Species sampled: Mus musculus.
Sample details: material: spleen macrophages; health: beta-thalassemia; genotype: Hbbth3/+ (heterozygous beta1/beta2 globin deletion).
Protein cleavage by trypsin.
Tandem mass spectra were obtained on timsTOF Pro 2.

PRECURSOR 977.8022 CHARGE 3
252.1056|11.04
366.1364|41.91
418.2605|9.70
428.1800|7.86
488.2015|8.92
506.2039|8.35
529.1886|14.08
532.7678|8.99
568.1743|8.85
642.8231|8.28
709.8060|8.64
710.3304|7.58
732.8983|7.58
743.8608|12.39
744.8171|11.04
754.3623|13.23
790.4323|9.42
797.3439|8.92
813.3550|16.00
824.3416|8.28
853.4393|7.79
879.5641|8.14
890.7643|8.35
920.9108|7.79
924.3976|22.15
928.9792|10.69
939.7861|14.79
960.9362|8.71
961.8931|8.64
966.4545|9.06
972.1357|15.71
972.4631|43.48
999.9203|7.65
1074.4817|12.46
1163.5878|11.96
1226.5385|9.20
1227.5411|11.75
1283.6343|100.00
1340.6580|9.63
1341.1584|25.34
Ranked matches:
1. GGHPSSSETKEEQNKEDGTFPGLTGTLK, probability 60%
Observed mass: 2930.385 Da
Annotated peaks: y4+ 418.2605, y16++ 853.4393, y25++ 1340.6580, y26+++ +H 939.7861, b3+ +GGH 252.1056, b12+ 1226.5385, b17++ 920.9108, b19++ +GT 999.9203, y24-NH3++ 1283.6343, parent-NH3+++ 972.1357, parent-NH3+++ 13C 972.4631, b12+ 13C 1227.5411, y25++ 13C 1341.1584